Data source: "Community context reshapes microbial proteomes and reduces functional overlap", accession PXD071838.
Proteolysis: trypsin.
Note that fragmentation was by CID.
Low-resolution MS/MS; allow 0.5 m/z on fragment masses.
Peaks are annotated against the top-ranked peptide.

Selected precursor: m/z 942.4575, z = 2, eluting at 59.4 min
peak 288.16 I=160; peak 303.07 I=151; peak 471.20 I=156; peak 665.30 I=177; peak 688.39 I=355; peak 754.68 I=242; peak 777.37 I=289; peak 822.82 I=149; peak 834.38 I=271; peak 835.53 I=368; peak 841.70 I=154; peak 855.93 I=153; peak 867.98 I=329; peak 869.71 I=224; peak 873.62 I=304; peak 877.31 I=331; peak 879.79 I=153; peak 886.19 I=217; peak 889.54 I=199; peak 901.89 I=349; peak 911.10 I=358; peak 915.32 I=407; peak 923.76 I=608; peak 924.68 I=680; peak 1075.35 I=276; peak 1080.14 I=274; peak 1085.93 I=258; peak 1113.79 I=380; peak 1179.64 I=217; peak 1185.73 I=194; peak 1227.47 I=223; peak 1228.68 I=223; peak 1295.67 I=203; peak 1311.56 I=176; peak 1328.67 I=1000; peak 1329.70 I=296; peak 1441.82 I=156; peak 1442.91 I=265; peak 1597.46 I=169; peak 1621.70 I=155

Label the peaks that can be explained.
288.16 y2 +LR
688.39 y6
835.53 y7 +M(+15.99)
1113.79 y9 +DY
1227.47 y10 +N
1328.67 y11 +T
1441.82 y12 +I
886.19 y15²⁺ +SEI
1295.67 b11
1311.56 y11-NH3
754.68 b7-NH3
1179.64 b10-NH3
1329.70 y11 iso1

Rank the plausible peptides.
LSEIITNDYM(+15.99)VEGDLR
How sure: confident, 99%
Lower-ranked matches: none